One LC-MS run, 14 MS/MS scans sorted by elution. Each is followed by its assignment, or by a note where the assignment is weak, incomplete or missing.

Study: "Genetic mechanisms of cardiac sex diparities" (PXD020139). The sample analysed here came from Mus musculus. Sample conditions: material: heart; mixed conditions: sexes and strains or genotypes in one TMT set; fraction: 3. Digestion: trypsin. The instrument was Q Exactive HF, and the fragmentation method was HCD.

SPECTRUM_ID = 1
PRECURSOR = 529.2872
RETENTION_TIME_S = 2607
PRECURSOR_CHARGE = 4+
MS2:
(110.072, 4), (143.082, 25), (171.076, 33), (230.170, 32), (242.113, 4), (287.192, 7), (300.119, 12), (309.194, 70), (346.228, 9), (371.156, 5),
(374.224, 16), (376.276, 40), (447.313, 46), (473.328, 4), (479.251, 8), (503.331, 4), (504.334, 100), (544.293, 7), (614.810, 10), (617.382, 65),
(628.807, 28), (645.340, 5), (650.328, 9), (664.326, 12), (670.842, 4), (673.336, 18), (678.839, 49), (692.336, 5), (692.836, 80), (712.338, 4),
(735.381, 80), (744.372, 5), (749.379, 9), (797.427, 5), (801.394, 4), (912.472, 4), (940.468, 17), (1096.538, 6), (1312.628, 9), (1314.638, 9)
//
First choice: [+229.1629]-GSP[+15.9949]GEAGRP[+15.9949]GEAGLP[+15.9949]GAK[+229.1629]
How sure: 0.75
Annotation:
- y1, 376.276
- y2, 447.313
- y3, 504.334
- y4, 617.382
- y4^2, 309.194
- b1, 287.192
- b2, 374.224
- b4, 544.293
- b5, 673.336
- b6, 744.372
- b7, 801.394
- b8^2, 479.251
- b11^2, 628.807
- b12^2, 664.326
- b13^2, 692.836
- b14^2, 749.379
- b8-NH3, 940.468
- a2, 346.228
- a5, 645.340
- int. P[+15.9949]G-CO, 143.082
- int. P[+15.9949]G, 171.076
- int. P[+15.9949]GA, 242.113
- int. P[+15.9949]GE, 300.119
- int. P[+15.9949]GEA, 371.156
- cleaved tag, 230.170

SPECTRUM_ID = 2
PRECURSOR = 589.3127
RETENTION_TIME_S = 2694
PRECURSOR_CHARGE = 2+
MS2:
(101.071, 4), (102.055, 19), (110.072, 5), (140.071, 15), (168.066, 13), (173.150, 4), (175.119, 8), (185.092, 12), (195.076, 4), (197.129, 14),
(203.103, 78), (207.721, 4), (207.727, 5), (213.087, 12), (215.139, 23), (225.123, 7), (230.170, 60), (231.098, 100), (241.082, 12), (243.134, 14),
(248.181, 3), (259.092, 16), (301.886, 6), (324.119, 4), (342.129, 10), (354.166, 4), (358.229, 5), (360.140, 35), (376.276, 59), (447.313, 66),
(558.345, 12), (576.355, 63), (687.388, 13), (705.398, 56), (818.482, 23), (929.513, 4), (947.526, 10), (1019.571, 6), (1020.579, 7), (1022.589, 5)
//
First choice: TEELEEAK[+229.1629]
How sure: 0.99
Annotation:
- y1, 376.276
- y2, 447.313
- y3, 576.355
- y4, 705.398
- y5, 818.482
- y6, 947.526
- b2, 231.098
- b3, 360.140
- y3-H2O, 558.345
- y4-H2O, 687.388
- y6-H2O, 929.513
- b2-H2O, 213.087
- b3-H2O, 342.129
- a2, 203.103
- int. EL-CO, 215.139
- int. EL-H2O, 225.123
- int. EE-H2O, 241.082
- int. EL, 243.134
- int. EE, 259.092
- imm. E, 102.055
- cleaved tag, 230.170

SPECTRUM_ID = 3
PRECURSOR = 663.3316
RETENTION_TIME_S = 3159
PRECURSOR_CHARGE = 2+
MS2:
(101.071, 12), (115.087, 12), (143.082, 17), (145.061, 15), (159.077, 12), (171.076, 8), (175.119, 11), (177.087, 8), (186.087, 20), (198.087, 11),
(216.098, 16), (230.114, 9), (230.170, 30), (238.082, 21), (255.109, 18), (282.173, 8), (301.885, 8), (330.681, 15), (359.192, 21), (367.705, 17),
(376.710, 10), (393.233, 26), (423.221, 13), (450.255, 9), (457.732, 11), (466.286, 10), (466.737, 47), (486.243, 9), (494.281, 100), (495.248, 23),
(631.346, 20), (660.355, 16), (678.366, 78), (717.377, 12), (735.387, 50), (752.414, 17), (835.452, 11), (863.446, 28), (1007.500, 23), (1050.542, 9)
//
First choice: [+229.1629]-YTPSGQSGAAAS
How sure: 0.99
Annotation:
- y2, 177.087
- b1, 393.233
- b2, 494.281
- b4, 678.366
- b5, 735.387
- b6, 863.446
- b8, 1007.500
- y2-H2O, 159.077
- y3-H2O, 230.114
- b4-H2O, 660.355
- b5-H2O, 717.377
- a2, 466.286
- a6, 835.452
- int. AA-CO, 115.087
- int. AA, 143.082
- int. SG, 145.061
- int. GQ, 186.087
- int. QS-H2O, 198.087
- int. QS, 216.098
- imm. Q, 101.071
- cleaved tag, 230.170

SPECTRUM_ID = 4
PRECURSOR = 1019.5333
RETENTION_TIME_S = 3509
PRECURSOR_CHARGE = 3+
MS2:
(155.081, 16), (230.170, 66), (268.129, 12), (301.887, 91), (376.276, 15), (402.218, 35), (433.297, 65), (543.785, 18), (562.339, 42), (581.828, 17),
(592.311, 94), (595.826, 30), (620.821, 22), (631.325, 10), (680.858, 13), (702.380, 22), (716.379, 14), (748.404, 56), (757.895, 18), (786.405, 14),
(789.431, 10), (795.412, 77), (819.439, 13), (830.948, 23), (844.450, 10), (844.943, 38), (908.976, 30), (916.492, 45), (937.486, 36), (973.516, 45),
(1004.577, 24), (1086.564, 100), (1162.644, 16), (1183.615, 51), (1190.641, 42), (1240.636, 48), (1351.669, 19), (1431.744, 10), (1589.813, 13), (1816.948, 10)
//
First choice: [+229.1629]-GESGNK[+229.1629]GEPGSVGAQGPPGPSGEEGK[+229.1629] as its M+3 isotope
How sure: 0.90
Annotation:
- y1, 376.276
- y2, 433.297
- y3, 562.339
- y5, 748.404
- y9, 1086.564
- y9^2, 543.785
- y10, 1183.615
- y10^2, 592.311
- y11, 1240.636
- y11^2, 620.821
- y12-NH3, 1351.669
- int. PG, 155.081
- cleaved tag, 230.170

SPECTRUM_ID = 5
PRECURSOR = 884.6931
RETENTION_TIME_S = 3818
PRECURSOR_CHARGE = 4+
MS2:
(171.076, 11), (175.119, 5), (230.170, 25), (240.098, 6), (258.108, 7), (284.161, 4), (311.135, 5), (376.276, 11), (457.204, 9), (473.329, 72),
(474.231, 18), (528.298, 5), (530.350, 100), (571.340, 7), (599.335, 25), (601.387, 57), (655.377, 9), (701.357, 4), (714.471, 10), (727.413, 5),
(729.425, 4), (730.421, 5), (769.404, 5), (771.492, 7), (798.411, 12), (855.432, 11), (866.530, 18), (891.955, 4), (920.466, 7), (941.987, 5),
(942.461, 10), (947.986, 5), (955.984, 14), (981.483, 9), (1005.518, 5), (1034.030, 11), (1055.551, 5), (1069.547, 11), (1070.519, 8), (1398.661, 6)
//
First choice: [+229.1629]-GPSGAP[+15.9949]GP[+15.9949]DGNK[+229.1629]GEAGAVGAP[+15.9949]GSAGASGPGGLP[+15.9949]GER
How sure: 0.35
Annotation:
- y1, 175.119
- y4, 474.231
- y7, 701.357
- y8, 798.411
- y9, 855.432
- y10, 942.461
- y12, 1070.519
- y16, 1398.661
- b4, 528.298
- b5, 599.335
- b7, 769.404
- b15^2, 891.955
- b16^2, 920.466
- b17^2, 955.984
- b18^2, 1005.518
- b19^2, 1034.030
- b20^2, 1069.547
- y4-NH3, 457.204
- a5, 571.340
- int. GEA-H2O, 240.098
- int. GEA, 258.108
- int. GLP[+15.9949], 284.161
- cleaved tag, 230.170

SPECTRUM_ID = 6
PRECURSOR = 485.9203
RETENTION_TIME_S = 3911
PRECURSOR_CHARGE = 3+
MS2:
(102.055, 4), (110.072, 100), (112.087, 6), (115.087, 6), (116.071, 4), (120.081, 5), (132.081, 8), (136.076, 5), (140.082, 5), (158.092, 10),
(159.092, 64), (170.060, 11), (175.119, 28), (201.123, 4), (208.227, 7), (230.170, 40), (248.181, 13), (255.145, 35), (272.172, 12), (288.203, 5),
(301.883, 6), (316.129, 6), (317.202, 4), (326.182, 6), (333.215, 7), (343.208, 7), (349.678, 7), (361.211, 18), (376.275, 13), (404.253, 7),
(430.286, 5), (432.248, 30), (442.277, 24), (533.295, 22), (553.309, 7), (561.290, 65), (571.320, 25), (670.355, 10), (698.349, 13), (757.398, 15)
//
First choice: [+229.1629]-MAEHWEVAPR as its M+1 isotope
How sure: 0.99
Annotation:
- y1, 175.119
- y2, 272.172
- y3, 343.208
- y4, 442.277
- y5, 571.320
- y6, 757.398
- b1, 361.211
- b2, 432.248
- b3, 561.290
- b4, 698.349
- b4^2, 349.678
- y1-NH3, 158.092
- y2-NH3, 255.145
- y3-NH3, 326.182
- y5-H2O, 553.309
- a1, 333.215
- a2, 404.253
- a3, 533.295
- a4, 670.355
- int. WE, 316.129
- imm. E, 102.055
- imm. H, 110.072
- imm. R-NH3, 112.087
- imm. W, 159.092
- cleaved tag, 230.170

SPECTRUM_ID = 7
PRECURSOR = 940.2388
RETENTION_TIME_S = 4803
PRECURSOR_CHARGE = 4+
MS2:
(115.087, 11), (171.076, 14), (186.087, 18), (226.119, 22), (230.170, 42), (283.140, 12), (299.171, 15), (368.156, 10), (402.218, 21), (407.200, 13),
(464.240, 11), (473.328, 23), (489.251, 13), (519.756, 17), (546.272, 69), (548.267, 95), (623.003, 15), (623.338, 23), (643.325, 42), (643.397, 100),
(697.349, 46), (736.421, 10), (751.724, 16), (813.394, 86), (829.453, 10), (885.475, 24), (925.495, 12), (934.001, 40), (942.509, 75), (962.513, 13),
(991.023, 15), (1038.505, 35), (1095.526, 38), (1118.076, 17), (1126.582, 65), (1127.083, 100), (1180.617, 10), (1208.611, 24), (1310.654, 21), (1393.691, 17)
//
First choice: [+229.1629]-GDSGPP[+15.9949]GPQGLQGIP[+15.9949]GTGGPP[+15.9949]GENGK[+229.1629]P[+15.9949]GEP[+15.9949]GPK[+229.1629]
How sure: 0.70
Annotation:
- y2, 473.328
- y4, 643.397
- y7, 942.509
- y13^2, 885.475
- y14^2, 934.001
- y14^3, 623.003
- y15^2, 962.513
- y16^2, 991.023
- y19^2, 1126.582
- b2, 402.218
- b3, 489.251
- b4, 546.272
- b5, 643.325
- b7, 813.394
- b9, 1038.505
- b10, 1095.526
- b11, 1208.611
- b13, 1393.691
- y19-NH3^2, 1118.076
- a11, 1180.617
- int. P[+15.9949]G, 171.076
- int. QG, 186.087
- int. PQ, 226.119
- int. GPQ, 283.140
- int. QGL, 299.171
- cleaved tag, 230.170
- y14^3 iso1, 623.338
- y19^2 iso1, 1127.083

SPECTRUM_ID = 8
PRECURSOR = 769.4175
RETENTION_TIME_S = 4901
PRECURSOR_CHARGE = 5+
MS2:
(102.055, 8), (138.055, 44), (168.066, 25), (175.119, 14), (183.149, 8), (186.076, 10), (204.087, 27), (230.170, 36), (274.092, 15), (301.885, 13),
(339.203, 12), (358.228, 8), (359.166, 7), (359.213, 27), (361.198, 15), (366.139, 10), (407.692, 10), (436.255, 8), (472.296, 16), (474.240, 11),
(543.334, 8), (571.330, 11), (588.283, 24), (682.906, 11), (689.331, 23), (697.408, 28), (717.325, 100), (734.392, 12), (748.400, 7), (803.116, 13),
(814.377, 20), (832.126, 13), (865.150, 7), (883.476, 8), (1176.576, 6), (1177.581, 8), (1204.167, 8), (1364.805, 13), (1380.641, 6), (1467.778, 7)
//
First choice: [+229.1629]-EDNEPPPLQVSPTSK[+229.1629]PTVPNDK[+229.1629]HEEITR as its M+1 isotope
How sure: 0.90
Annotation:
- y1, 175.119
- y7^2, 571.330
- y10, 1467.778
- y10^2, 734.392
- y17^2, 1204.167
- y17^3, 803.116
- y18^3, 832.126
- y19^3, 865.150
- b1, 359.213
- b2, 474.240
- b3, 588.283
- b4, 717.325
- b5, 814.377
- a4, 689.331
- int. PLQ, 339.203
- int. PPLQ, 436.255
- imm. E, 102.055
- cleaved tag, 230.170

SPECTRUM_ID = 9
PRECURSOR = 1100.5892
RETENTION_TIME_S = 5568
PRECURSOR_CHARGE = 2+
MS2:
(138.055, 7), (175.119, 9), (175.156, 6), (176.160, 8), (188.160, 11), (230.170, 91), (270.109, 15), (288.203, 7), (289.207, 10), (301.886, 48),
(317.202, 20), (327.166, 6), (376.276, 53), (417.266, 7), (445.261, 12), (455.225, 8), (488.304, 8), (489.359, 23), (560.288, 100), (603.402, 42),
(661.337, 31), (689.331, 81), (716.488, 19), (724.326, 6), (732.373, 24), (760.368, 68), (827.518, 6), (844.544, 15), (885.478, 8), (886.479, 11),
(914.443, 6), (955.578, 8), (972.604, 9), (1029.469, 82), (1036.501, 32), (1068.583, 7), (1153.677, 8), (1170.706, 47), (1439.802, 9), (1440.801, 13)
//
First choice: [+229.1629]-SQDEAPGDPTQQLNLK[+229.1629] as its M+1 isotope
How sure: 0.99
Annotation:
- y1, 376.276
- y2, 489.359
- y3, 603.402
- y4, 716.488
- y5, 844.544
- y6, 972.604
- y8, 1170.706
- y11, 1439.802
- b1, 317.202
- b2, 445.261
- b3, 560.288
- b4, 689.331
- b5, 760.368
- b7, 914.443
- b8, 1029.469
- y5-NH3, 827.518
- y6-NH3, 955.578
- y8-NH3, 1153.677
- a1, 289.207
- a2, 417.266
- a4, 661.337
- a5, 732.373
- int. PGD, 270.109
- int. PTQ, 327.166
- int. PTQQ, 455.225
- cleaved tag, 230.170
- y11 iso1, 1440.801

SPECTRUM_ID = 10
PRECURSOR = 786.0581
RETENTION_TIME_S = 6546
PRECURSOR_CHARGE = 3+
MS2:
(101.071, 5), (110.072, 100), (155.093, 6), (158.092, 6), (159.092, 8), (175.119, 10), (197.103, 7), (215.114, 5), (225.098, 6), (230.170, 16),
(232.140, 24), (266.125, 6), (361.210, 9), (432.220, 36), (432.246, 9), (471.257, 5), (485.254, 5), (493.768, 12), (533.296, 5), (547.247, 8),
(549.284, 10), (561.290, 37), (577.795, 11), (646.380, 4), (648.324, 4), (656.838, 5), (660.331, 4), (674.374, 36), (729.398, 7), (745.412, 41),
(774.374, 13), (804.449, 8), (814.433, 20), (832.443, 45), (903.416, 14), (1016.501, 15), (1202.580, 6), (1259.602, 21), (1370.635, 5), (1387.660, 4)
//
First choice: [+229.1629]-MAELASHQGWLENIDAEGR
How sure: 0.99
Annotation:
- y1, 175.119
- y2, 232.140
- y4, 432.220
- y5, 547.247
- y6, 660.331
- y7, 774.374
- y8, 903.416
- y9, 1016.501
- y10, 1202.580
- y11, 1259.602
- y12, 1387.660
- b1, 361.210
- b2, 432.246
- b3, 561.290
- b4, 674.374
- b5, 745.412
- b6, 832.443
- b7^2, 485.254
- b8^2, 549.284
- b9^2, 577.795
- y1-NH3, 158.092
- y2-NH3, 215.114
- y12-NH3, 1370.635
- b6-H2O, 814.433
- a3, 533.296
- a4, 646.380
- a6, 804.449
- int. SH-CO, 197.103
- int. SH, 225.098
- int. HQ, 266.125
- imm. Q, 101.071
- imm. H, 110.072
- imm. W, 159.092
- cleaved tag, 230.170

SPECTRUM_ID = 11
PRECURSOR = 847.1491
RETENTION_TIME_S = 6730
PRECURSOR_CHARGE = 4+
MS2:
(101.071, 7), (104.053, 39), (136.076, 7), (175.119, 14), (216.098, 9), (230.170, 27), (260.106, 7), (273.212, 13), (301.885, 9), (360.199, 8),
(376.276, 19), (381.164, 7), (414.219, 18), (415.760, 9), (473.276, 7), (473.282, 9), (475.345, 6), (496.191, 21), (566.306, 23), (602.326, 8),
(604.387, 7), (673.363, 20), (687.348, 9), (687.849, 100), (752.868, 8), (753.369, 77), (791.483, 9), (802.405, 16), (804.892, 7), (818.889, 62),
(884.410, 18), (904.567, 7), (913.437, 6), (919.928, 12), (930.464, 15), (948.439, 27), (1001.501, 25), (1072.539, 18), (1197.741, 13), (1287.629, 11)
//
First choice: [+229.1629]-K[+229.1629]QDDADQDMMMAGMASQAAQEAELNAR as its M+1 isotope
How sure: 0.99
Annotation:
- y1, 175.119
- y3, 360.199
- y4, 473.282
- y5, 602.326
- y6, 673.363
- y7, 802.405
- y8, 930.464
- y9, 1001.501
- y10, 1072.539
- y12, 1287.629
- b3^2, 415.760
- b4^2, 473.276
- b6^2, 566.306
- b8^2, 687.849
- b9^2, 753.369
- b10^2, 818.889
- b11^2, 884.410
- b12^2, 919.928
- b13^2, 948.439
- y8-NH3, 913.437
- int. SQ, 216.098
- int. MAG, 260.106
- imm. Q, 101.071
- imm. M, 104.053
- cleaved tag, 230.170

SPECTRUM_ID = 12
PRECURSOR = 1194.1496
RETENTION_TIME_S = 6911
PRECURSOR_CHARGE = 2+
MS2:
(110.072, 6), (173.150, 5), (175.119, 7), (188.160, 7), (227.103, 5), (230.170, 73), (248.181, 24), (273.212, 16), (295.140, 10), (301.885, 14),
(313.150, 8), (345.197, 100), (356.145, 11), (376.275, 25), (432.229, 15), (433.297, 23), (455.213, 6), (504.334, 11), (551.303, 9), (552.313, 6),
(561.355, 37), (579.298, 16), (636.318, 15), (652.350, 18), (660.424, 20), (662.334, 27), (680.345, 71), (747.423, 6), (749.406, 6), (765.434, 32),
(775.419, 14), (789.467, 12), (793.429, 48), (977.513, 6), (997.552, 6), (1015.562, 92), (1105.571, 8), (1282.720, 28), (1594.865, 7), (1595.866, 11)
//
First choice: [+229.1629]-N[+0.9840]SFTIPSQPGIPEEVGAGK[+229.1629]
How sure: 0.99
Annotation:
- y1, 376.275
- y2, 433.297
- y3, 504.334
- y4, 561.355
- y5, 660.424
- y6, 789.467
- y8, 1015.562
- y11, 1282.720
- y13^2, 749.406
- y14, 1594.865
- b1, 345.197
- b2, 432.229
- b3, 579.298
- b4, 680.345
- b5, 793.429
- b7, 977.513
- b8, 1105.571
- y8-H2O, 997.552
- b4-H2O, 662.334
- b5-H2O, 775.419
- a3, 551.303
- a4, 652.350
- a5, 765.434
- int. PE, 227.103
- int. PSQ-H2O, 295.140
- int. PSQ, 313.150
- int. PEE, 356.145
- int. PEEV, 455.213
- cleaved tag, 230.170
- y14 iso1, 1595.866

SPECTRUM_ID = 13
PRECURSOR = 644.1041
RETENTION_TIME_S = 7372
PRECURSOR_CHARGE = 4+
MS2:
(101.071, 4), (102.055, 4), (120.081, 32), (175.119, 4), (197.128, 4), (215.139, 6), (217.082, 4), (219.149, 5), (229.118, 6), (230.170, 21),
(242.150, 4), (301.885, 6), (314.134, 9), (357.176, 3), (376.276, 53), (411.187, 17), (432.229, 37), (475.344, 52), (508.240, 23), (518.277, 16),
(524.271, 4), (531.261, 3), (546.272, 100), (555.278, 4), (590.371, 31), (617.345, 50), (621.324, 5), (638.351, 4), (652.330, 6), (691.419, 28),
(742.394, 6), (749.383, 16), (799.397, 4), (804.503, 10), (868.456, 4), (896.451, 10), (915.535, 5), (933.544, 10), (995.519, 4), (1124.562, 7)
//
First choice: [+229.1629]-SDNVPPPTDLQFVELTDVK[+229.1629] as its M+1 isotope
How sure: 0.99
Annotation:
- y1, 376.276
- y2, 475.344
- y3, 590.371
- y4, 691.419
- y5, 804.503
- y6, 933.544
- b2, 432.229
- b3, 546.272
- b5, 742.394
- y6-H2O, 915.535
- a3, 518.277
- int. VP, 197.128
- int. LT, 215.139
- int. TD, 217.082
- int. DL, 229.118
- int. LQ, 242.150
- int. PTD, 314.134
- int. DLQ, 357.176
- int. PPTD, 411.187
- int. PPPTD, 508.240
- int. PPTDL, 524.271
- int. PTDLQ, 555.278
- int. PPPTDL, 621.324
- int. PPTDLQ, 652.330
- imm. Q, 101.071
- imm. E, 102.055
- imm. F, 120.081
- cleaved tag, 230.170

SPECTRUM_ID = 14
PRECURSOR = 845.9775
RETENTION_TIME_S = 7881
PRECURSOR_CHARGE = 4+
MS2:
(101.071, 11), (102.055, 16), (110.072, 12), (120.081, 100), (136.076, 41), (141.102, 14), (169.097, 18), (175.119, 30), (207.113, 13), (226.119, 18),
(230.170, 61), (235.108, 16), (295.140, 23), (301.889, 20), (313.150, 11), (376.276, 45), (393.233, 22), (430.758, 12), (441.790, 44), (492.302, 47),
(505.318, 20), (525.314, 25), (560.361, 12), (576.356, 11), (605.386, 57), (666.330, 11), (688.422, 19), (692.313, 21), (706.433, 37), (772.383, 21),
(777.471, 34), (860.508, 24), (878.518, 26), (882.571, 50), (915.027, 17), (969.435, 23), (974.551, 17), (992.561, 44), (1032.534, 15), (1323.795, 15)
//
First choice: [+229.1629]-YVITATNPAGSFVAYATVNVLDK[+229.1629]PGPVR as its M+2 isotope
How sure: 0.90
Annotation:
- y1, 175.119
- y5, 525.314
- y6, 882.571
- y6^2, 441.790
- y10, 1323.795
- y15^2, 915.027
- b1, 393.233
- b2, 492.302
- b3, 605.386
- b4, 706.433
- b5, 777.471
- b6, 878.518
- b7, 992.561
- b4-H2O, 688.422
- b6-H2O, 860.508
- b7-H2O, 974.551
- int. PA-CO, 141.102
- int. PA, 169.097
- int. SF-CO, 207.113
- int. PAG, 226.119
- int. SF, 235.108
- int. TNP-H2O, 295.140
- int. TNP, 313.150
- imm. F, 120.081
- imm. Y, 136.076
- cleaved tag, 230.170